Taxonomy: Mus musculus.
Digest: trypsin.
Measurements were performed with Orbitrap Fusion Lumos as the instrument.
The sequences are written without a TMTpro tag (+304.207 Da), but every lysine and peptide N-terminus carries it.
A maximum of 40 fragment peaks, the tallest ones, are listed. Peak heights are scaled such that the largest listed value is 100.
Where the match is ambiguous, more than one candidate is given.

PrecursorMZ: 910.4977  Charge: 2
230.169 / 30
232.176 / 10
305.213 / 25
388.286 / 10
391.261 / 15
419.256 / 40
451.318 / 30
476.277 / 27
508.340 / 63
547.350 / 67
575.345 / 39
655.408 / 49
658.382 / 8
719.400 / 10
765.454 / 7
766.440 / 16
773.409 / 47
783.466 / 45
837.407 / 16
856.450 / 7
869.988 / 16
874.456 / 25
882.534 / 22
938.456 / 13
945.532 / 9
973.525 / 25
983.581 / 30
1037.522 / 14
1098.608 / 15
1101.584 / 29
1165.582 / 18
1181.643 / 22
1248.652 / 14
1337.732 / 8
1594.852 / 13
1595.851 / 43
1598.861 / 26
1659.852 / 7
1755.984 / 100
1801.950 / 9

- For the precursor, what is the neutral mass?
  In daltons, 1818.981, from (m/z − 1.00728) × 2.

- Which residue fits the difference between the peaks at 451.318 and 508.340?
  The two peaks differ by 57.022; this matches glycine (G), residue mass 57.021.

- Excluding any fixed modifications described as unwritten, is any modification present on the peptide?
  Yes, specifically oxidation on M4.

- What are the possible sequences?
  NGVM[Oxidation]DTVQFGK
Confidence in the match: 99%
Could also be: -

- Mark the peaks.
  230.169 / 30 none
232.176 / 10 none
305.213 / 25 whole tag
388.286 / 10 none
391.261 / 15 a1
419.256 / 40 b1
451.318 / 30 y1
476.277 / 27 b2
508.340 / 63 y2
547.350 / 67 a3
575.345 / 39 b3
655.408 / 49 y3
658.382 / 8 b4-CH4SO
719.400 / 10 none
765.454 / 7 y4-H2O
766.440 / 16 y4-NH3
773.409 / 47 b5-CH4SO
783.466 / 45 y4
837.407 / 16 b5
856.450 / 7 none
869.988 / 16 none
874.456 / 25 b6-CH4SO
882.534 / 22 y5
938.456 / 13 b6
945.532 / 9 none
973.525 / 25 b7-CH4SO
983.581 / 30 y6
1037.522 / 14 b7
1098.608 / 15 y7
1101.584 / 29 b8-CH4SO
1165.582 / 18 b8
1181.643 / 22 y8-CH4SO
1248.652 / 14 b9-CH4SO
1337.732 / 8 y10-CH4SO
1594.852 / 13 none
1595.851 / 43 none
1598.861 / 26 none
1659.852 / 7 none
1755.984 / 100 none
1801.950 / 9 none

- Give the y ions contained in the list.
  y1, y2, y3, y4, y5, y6 and y7.

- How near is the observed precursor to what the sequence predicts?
  The calculated value is m/z 910.4970, and the resulting error is +0.7 ppm.

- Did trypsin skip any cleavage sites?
  No missed sites.